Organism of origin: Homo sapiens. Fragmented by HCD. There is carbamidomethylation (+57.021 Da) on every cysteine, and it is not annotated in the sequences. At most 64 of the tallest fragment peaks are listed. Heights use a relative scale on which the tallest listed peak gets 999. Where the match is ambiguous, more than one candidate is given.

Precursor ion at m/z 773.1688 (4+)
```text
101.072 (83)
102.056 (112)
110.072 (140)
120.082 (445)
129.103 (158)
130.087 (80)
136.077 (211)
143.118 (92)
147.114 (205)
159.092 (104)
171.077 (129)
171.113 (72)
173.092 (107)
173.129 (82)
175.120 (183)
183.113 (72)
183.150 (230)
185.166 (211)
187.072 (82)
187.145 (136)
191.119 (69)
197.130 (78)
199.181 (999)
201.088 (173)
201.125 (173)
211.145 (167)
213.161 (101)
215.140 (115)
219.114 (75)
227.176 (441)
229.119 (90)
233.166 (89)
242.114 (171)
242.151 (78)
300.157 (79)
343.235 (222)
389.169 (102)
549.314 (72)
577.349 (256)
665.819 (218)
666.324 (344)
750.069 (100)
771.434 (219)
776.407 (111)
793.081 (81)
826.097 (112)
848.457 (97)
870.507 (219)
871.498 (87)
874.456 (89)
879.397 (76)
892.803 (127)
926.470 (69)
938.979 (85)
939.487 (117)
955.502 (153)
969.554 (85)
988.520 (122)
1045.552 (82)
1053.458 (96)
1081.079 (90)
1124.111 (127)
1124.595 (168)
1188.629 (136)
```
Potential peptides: {"LLSTAEVESALVEHEAVAEAAVVGHPHPVK": 0.90}
Modifications: none
Formula: C137H221N37O44
Precursor error: +8.7 ppm
Residues whose order the peaks leave open: S3-E8, S9-L11, H14-A21, P26-H27, P28-V29
Annotation: 147.114 -> y_1 | 343.235 -> y_3 | 577.349 -> y_5 | 771.434 -> y_7 | 870.507 -> y_8 | 969.554 -> y_9 | 874.456 -> y_17(2+) | 938.979 -> y_18(2+) | 988.520 -> y_19(2+) | 1124.111 -> y_22(2+) | 227.176 -> b_2 | 1188.629 -> b_24(2+) | 129.103 -> y_1-H2O | 130.087 -> y_1-NH3 | 199.181 -> a_2 | 242.151 -> int. AVA | 300.157 -> int. AEV | 389.169 -> int. STAE | 102.056 -> imm E | 110.072 -> imm H | 939.487 -> y_18(2+) 13C